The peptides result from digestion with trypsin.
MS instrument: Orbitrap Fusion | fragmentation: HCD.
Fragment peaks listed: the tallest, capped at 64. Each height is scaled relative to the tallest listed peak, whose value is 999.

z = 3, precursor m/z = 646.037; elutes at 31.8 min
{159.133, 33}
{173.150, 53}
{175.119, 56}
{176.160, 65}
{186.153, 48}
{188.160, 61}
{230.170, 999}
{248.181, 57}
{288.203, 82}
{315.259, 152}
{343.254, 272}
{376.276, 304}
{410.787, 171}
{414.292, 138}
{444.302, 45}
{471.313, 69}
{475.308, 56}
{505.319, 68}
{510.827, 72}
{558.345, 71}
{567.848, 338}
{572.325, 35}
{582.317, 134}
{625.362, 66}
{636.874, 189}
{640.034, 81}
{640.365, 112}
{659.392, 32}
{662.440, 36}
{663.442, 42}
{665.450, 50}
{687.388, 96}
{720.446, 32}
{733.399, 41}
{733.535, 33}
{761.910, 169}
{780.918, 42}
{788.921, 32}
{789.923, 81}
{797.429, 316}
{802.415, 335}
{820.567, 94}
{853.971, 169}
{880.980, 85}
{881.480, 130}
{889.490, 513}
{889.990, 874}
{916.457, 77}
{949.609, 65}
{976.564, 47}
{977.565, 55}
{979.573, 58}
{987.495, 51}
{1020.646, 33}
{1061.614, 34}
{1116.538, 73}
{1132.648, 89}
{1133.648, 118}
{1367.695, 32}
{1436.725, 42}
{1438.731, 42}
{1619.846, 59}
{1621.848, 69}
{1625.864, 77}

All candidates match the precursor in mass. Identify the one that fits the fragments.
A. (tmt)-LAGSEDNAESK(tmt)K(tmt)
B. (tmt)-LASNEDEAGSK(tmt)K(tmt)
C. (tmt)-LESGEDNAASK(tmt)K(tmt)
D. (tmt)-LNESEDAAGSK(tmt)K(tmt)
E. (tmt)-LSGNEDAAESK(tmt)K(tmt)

Answer: A

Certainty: very strong
Fragment assignments: 230.170 [cleaved tag] | 315.259 [a1] | 343.254 [b1] | 376.276 [y1] | 410.787 [y3++] | 414.292 [b2] | 471.313 [b3] | 475.308 [y4++] | 510.827 [y5++] | 558.345 [b4] | 567.848 [y6++] | 625.362 [y7++] | 640.034 [prec-H2O+++] | 640.365 [prec-NH3+++] | 659.392 [a5] | 687.388 [b5] | 733.399 [y9++] | 733.535 [y2] | 761.910 [y10++] | 780.918 [b11++] | 788.921 [y11-NH3++] | 797.429 [y11++] | 802.415 [b6] | 820.567 [y3] | 916.457 [b7] | 949.609 [y4] | 987.495 [b8] | 1020.646 [y5] | 1116.538 [b9]